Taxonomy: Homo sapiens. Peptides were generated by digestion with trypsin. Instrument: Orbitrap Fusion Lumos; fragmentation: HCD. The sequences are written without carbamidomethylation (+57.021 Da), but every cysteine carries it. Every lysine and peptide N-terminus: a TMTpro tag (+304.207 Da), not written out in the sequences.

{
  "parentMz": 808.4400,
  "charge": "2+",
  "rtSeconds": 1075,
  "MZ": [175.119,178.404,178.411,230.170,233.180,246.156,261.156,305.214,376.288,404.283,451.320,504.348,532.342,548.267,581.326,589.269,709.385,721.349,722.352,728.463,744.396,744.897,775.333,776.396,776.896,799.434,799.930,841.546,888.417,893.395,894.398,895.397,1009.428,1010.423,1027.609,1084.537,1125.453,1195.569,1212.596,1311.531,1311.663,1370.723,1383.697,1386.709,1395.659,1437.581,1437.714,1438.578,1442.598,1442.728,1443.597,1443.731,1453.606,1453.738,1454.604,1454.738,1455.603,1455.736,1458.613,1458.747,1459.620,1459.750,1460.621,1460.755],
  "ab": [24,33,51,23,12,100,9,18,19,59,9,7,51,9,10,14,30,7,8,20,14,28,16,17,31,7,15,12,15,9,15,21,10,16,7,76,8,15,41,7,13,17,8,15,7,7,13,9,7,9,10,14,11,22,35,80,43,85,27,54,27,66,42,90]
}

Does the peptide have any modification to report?
The answer is no.

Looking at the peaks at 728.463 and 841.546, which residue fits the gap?
They sit 113.083 apart, and that matches leucine or isoleucine (L/I) (residue mass 113.084).

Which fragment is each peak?
175.119: y1 +R | 246.156: y2 +A | 589.269: y6 | 775.333: y8 +GE | 888.417: y9 +I | 1084.537: y11 +PV | 1212.596: y12 +Q | 404.283: b1 +V | 532.342: b2 +Q | 728.463: b4 +PV | 841.546: b5 +I | 1027.609: b7 +GE | 1370.723: b11 | 1195.569: y12-NH3 | 376.288: a1 | 504.348: a2 | 799.434: precursor-H2O(2+) | 799.930: precursor-NH3(2+) | 305.214: tag ion

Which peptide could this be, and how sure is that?
* VQPVIGENGGDAR (confidence 0.99)

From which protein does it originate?
Oxysterol-binding protein 1 (OSBP, P22059), residues 655 to 667.